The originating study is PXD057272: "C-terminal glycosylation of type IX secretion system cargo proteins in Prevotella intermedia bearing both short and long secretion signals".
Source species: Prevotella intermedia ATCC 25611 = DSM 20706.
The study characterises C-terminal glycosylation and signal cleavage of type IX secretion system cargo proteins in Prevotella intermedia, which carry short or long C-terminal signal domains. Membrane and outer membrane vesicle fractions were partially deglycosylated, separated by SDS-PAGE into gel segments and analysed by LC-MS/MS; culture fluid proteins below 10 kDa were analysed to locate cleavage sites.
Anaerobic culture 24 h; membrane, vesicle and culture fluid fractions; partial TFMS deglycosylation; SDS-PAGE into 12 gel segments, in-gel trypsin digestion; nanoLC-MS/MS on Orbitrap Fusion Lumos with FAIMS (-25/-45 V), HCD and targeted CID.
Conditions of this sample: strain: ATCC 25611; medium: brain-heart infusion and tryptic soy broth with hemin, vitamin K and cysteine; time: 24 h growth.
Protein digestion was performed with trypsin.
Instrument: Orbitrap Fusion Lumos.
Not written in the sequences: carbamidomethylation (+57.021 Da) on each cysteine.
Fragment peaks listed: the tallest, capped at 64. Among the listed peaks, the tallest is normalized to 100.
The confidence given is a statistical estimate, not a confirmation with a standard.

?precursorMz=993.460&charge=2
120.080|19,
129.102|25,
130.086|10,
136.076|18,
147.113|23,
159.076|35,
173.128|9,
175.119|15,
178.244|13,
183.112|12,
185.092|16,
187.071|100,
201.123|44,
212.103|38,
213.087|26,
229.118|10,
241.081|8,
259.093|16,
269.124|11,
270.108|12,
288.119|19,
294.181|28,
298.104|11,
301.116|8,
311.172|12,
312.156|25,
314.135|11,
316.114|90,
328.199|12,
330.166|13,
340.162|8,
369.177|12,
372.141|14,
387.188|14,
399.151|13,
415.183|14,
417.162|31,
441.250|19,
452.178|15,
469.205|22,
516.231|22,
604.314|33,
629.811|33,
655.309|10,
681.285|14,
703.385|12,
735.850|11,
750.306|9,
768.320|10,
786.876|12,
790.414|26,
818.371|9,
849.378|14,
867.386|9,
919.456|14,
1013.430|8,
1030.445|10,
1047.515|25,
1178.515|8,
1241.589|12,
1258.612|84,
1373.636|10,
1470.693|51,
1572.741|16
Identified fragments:
- y1 +K, 147.113
- y2 +F, 294.181
- y3 +F, 441.250
- y4 +Y, 604.314
- y5 +V, 703.385
- y6 +S, 790.414
- y7 +E, 919.456
- y9 +GA, 1047.515
- y11 +PN, 1258.612
- y11^2+, 629.811
- y12 +D, 1373.636
- y13 +P, 1470.693
- y13^2+, 735.850
- b2 +GE, 187.071
- b3 +E, 316.114
- b4 +V, 415.183
- b5 +T, 516.231
- y1-H2O, 129.102
- y1-NH3, 130.086
- y11-NH3, 1241.589
- b3-H2O, 298.104
- a2, 159.076
- a3, 288.119
- a4, 387.188
- int VT-CO, 173.128
- int VT-H2O, 183.112
- int PD-CO, 185.092
- int VT, 201.123
- int PN, 212.103
- int PD, 213.087
- int EV, 229.118
- int EE-H2O, 241.081
- int EE, 259.093
- int PNG, 269.124
- int EVT-H2O, 312.156
- int TPD, 314.135
- int EVT, 330.166
- int PNGA, 340.162
- int PNGAE, 469.205
- imm F, 120.080
- imm Y, 136.076
Hits:
1) GEEVTPDPNGAESVYFFK	confident, 99%
Elemental formula: C90H128N20O31
Calculated monoisotopic mass: 1984.9054 Da
Explained intensity: 78%
Bonds covered: 14 of 17
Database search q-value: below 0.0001